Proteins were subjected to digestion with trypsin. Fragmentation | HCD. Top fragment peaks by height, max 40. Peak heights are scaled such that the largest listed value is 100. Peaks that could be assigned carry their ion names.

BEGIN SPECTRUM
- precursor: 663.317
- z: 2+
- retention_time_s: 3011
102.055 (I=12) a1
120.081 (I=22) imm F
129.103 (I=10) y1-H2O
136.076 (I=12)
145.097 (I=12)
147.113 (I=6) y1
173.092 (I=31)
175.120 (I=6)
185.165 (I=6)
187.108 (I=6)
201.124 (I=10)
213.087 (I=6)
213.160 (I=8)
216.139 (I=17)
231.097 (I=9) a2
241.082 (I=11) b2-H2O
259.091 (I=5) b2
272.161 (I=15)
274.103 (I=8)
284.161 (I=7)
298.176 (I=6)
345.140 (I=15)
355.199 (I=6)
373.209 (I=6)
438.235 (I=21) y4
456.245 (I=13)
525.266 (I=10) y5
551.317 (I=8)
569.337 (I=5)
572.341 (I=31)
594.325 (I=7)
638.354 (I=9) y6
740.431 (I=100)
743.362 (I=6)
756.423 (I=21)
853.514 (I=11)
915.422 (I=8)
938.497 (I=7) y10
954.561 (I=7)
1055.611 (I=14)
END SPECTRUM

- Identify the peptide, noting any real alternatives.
  EEEGGSVLSGFSK, probability 99%